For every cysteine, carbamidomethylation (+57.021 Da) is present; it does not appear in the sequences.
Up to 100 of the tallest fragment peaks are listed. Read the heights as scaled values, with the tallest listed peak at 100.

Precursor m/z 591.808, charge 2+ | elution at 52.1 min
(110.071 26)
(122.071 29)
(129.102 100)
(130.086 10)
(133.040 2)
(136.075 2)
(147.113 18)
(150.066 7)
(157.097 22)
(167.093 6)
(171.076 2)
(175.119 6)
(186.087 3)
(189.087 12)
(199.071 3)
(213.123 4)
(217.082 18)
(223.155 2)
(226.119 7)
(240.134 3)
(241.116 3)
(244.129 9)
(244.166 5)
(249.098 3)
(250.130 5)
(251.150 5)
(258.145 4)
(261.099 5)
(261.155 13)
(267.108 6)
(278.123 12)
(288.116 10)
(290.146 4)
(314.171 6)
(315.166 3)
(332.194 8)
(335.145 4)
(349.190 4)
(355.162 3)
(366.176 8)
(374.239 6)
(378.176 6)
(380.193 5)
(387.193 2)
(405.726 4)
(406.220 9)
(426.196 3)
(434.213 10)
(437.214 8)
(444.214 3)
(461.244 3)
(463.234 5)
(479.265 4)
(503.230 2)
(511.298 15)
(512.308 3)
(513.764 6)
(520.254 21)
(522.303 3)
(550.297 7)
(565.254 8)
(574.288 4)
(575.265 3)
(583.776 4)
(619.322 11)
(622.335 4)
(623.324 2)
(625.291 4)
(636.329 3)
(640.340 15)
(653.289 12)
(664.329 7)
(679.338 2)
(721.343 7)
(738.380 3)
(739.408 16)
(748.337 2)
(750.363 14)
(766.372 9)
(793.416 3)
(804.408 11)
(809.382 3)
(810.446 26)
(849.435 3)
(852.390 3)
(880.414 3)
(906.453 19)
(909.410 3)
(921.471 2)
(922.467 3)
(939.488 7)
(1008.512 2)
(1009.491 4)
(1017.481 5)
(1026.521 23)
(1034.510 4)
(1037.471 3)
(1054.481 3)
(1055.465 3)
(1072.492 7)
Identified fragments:
- y(1), 147.113
- y(2), 261.155
- y(3), 374.239
- y(4), 511.298
- y(5), 640.340
- y(6), 739.408
- y(7), 810.446
- y(7)++, 405.726
- y(8), 939.488
- y(9), 1026.521
- y(9)++, 513.764
- b(2), 157.097
- b(3), 244.129
- b(8), 809.382
- b(9), 922.467
- y(1)-NH3, 130.086
- y(5)-H2O, 622.335
- y(7)-NH3, 793.416
- y(8)-H2O, 921.471
- y(8)-H2O++, 461.244
- y(9)-H2O, 1008.512
- y(9)-NH3, 1009.491
- b(3)-H2O, 226.119
- b(4)-H2O, 355.162
- b(5)-H2O, 426.196
- a(2), 129.102
- internal SQ[+0.9840]-CO, 189.087
- internal SQ[+0.9840]-H2O, 199.071
- internal SQ[+0.9840], 217.082
- internal HI-CO, 223.155
- internal EH-H2O, 249.098
- internal HI, 251.150
- internal EH, 267.108
- internal SQ[+0.9840]A, 288.116
- internal VEH, 366.176
- internal EHI, 380.193
- internal AVEH, 437.214
- immonium H, 110.071
Proposed peptide: GVSQ[+0.9840]AVEHINK (secure)
PTMs: deamidation on Q4; Theoretical neutral mass: 1181.6041 Da

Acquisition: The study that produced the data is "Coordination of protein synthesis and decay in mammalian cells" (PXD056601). The sample material stems from Mus musculus. The study asks how changes in global protein synthesis rates alter protein degradation and dilution rates in mammalian cells. It combines live-cell imaging and modelling with label-free proteomics of mouse fibroblasts (NIH/3T3) and mouse embryonic stem cells (CGR8) treated with cycloheximide or DMSO vehicle. Protein digestion was performed with trypsin. These are HCD spectra acquired on Orbitrap Exploris 480.